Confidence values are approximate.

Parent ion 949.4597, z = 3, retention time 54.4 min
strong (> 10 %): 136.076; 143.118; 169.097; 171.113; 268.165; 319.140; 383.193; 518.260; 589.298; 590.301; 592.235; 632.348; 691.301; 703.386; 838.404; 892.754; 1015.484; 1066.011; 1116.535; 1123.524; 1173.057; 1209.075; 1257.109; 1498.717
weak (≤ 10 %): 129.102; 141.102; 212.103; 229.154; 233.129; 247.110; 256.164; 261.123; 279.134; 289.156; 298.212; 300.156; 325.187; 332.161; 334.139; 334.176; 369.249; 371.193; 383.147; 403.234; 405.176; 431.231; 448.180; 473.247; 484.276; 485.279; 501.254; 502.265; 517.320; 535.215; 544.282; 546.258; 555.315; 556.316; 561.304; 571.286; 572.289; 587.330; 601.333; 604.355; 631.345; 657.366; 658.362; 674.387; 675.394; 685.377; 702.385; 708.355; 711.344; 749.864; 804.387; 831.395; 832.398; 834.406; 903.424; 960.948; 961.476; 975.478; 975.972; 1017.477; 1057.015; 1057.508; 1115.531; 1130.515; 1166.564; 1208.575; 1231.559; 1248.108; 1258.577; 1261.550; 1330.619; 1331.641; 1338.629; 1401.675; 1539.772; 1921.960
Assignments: 319.140 = y_2 +HY; 448.180 = y_3 +E; 535.215 = y_4 +S; 592.235 = y_5 +G; 691.301 = y_6 +V; 804.387 = y_7 +I; 1015.484 = y_9 +PN; 1130.515 = y_10 +D; 1261.550 = y_11 +M; 903.424 = y_16²⁺; 960.948 = y_17²⁺ +D; 1017.477 = y_18²⁺ +L; 1066.011 = y_19²⁺ +P; 1123.524 = y_20²⁺ +D; 1173.057 = y_21²⁺ +V; 1208.575 = y_22²⁺ +A; 1257.109 = y_23²⁺ +P; 838.404 = y_23³⁺; 1338.629 = y_24²⁺ +Y; 892.754 = y_24³⁺; 171.113 = b_2 +GI; 334.176 = b_3 +Y; 431.231 = b_4 +P; 502.265 = b_5 +A; 601.333 = b_6 +V; 1057.015 = y_19-H2O²⁺; 1057.508 = y_19-NH3²⁺; 1248.108 = y_23-H2O²⁺; 143.118 = a_2; 403.234 = a_4; 141.102 = int(PA-CO); 169.097 = int(PA); 212.103 = int(PN); 233.129 = int(YP-CO); 261.123 = int(YP); 268.165 = int(PAV); 325.187 = int(PNI); 332.161 = int(YPA); 383.193 = int(PAVD); 136.076 = imm Y; 1209.075 = y_22²⁺ isotope
Hits:
* GIYPAVDPLDSTSRIMDPNIVGSEHY, 0.99
Modified residues: none | Monoisotopic mass: 2845.3593 Da | Precursor error: -0.7 ppm | Explained intensity: 65% | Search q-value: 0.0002 | Species: Homo sapiens | Precursor neutral mass: 2845.357 Da

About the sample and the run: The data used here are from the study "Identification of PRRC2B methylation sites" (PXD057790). The sample analysed here came from Homo sapiens. Sample details: strain: HEK 293T; extract: chymotrypsin digest. The peptides result from digestion with chymotrypsin. Data were collected with HCD fragmentation on Q Exactive.